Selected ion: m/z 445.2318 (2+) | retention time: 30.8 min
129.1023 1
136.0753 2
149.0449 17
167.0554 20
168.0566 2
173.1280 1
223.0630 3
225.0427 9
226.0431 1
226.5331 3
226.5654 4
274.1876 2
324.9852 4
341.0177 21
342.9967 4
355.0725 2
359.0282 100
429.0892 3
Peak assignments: y2 +VR = 274.1876
Suggested sequence: QAGLMDVR
ID confidence: 0.60
Observed mass: 888.449 Da

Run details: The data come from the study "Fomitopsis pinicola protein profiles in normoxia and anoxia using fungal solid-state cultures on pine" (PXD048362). The material is from Fomitopsis pinicola. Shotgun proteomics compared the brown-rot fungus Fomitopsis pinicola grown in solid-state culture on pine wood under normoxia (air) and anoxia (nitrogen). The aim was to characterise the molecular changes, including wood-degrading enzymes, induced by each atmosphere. Proteolysis: trypsin. Data acquired on Orbitrap Exploris 480.